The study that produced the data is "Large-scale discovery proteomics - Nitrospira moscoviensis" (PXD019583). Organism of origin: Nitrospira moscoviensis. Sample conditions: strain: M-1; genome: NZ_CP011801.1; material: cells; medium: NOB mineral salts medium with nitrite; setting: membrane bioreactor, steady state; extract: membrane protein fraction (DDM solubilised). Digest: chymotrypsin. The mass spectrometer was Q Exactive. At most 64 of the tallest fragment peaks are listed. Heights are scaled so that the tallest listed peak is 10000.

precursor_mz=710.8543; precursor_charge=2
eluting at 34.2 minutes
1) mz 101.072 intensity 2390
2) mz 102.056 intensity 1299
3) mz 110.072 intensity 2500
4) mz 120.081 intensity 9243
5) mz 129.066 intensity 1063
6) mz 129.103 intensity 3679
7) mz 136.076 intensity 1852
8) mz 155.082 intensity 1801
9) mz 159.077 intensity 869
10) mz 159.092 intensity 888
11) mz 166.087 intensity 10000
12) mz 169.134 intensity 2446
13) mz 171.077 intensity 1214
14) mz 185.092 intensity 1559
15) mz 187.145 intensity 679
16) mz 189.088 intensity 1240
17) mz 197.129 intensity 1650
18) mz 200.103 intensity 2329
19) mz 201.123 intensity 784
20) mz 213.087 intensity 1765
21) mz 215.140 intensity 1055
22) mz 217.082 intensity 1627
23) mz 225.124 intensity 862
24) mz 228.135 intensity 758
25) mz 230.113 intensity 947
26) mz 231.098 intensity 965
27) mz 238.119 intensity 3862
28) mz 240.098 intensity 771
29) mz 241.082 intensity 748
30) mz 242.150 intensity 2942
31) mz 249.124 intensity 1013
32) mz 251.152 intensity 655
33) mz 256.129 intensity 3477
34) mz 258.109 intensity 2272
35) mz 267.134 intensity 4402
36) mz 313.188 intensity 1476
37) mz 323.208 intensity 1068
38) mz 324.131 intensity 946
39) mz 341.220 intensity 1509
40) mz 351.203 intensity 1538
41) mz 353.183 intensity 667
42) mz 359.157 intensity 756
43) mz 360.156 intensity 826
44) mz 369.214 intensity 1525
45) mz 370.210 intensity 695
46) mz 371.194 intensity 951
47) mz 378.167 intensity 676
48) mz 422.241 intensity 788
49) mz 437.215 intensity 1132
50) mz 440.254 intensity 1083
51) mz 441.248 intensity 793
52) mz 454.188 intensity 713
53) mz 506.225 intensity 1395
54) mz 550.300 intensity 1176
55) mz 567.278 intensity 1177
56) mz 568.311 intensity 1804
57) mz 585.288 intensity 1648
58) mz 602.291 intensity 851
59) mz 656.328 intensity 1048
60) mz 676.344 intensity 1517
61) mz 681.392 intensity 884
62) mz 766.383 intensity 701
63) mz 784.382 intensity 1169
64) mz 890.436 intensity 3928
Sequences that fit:
1. TDPGTIAQLQETF, near certain
Mods: none
Molecular formula: C62H97N15O23
Share of listed intensity explained: 50%
Bonds covered: 6 of 12
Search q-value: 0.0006
Source protein: Putative monohem cytochrome c (NITMOv2_3641, A0A0K2GGE8)
Protein's organism: Nitrospira moscoviensis
Observed mass: 1419.694 Da
Annotation: y1+ at 166.09; imm F at 120.08; y2+ at 267.13; internal-PGT-H2O at 238.12; internal-PGT at 256.13; imm Q at 101.07; internal-PGTIAQ at 568.31; b6+ at 585.29; b2+ at 217.08; internal-PGTI at 369.21; internal-IAQ at 313.19; y4-H2O+ at 506.23; imm E at 102.06; a2+ at 189.09; b6-H2O+ at 567.28; b8+ at 784.38; internal-PGTIA at 440.25; b7+ at 656.33; y2-H2O+ at 249.12; internal-LQE at 371.19; internal-AQLQ at 441.25; internal-QET at 359.16; internal-QLQ at 370.21; y3-H2O+ at 378.17; internal-LQE-H2O at 353.18